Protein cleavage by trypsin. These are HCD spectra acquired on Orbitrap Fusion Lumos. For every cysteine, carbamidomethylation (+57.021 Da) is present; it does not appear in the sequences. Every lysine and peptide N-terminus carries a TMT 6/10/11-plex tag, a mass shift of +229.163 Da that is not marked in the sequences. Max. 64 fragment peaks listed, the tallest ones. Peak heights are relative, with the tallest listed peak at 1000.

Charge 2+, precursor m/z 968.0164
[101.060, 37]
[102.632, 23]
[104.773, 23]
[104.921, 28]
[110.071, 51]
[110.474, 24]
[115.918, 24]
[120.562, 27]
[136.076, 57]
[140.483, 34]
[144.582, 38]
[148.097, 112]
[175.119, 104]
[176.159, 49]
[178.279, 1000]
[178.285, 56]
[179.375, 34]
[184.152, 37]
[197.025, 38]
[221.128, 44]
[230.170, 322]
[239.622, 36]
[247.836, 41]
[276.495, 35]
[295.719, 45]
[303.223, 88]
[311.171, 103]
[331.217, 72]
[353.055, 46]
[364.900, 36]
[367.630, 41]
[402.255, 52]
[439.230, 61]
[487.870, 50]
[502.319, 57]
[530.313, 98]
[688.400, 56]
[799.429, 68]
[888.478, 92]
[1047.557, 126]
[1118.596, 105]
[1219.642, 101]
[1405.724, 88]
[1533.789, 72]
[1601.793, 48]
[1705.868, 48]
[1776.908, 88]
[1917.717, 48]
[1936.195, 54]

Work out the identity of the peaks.
| m/z | ion |
|---|---|
| 136.076 | imm(Y) |
| 175.119 | y1 |
| 230.170 | intact tag |
| 303.223 | a1 |
| 311.171 | int(PNV) |
| 331.217 | b1 |
| 402.255 | b2 |
| 439.230 | int(PNVQ) |
| 502.319 | a3 |
| 530.313 | b3 |
| 799.429 | b5-18 |
| 888.478 | b6 |
| 1047.557 | y9 |
| 1118.596 | y10 |
| 1219.642 | y11 |
| 1405.724 | y12 |
| 1533.789 | y13 |

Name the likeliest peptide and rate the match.
TAQWTAPNVQLTGYR
ID confidence: confident, 98%

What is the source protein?
Fibronectin (FN1, Q28275, Canis lupus), residues 1688 to 1702; number of other genes with the same peptide: 2.